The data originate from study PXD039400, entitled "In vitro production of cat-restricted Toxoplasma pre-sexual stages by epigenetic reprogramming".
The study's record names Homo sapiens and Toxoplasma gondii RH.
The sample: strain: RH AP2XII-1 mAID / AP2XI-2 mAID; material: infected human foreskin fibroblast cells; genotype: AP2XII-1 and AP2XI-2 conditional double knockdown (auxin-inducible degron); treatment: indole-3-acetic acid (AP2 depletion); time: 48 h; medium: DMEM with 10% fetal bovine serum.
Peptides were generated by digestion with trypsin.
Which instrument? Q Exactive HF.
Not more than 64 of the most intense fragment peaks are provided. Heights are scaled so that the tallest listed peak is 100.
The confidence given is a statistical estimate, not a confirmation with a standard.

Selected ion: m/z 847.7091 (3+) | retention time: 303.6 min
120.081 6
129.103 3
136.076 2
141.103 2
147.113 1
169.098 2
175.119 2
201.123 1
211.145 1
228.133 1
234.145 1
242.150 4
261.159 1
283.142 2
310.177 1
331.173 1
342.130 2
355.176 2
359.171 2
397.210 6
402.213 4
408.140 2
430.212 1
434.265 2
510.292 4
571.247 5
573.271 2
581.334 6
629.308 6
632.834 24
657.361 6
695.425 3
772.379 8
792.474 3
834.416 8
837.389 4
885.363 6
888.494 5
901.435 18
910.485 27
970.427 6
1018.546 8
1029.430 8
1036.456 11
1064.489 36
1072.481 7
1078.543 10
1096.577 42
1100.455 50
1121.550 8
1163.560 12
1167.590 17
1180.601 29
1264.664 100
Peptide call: DMM(ox)THGPVSGAFMVYEDFLSYK
Match confidence: likely
Close rivals: DM(ox)MTHGPVSGAFMVYEDFLSYK (unlikely)
Taxon: Toxoplasma gondii
Observed mass: 2540.105 Da
Labelled peaks (first sequence):
120.081	immonium F
129.103	y1-H2O
136.076	immonium Y
147.113	y1
310.177	y2
397.210	y3
408.140	int YED
510.292	y4
657.361	y5
772.379	y6
885.363	b8
901.435	y7
1036.456	b11-CH4SO
1064.489	y8
1100.455	b11
1163.560	y9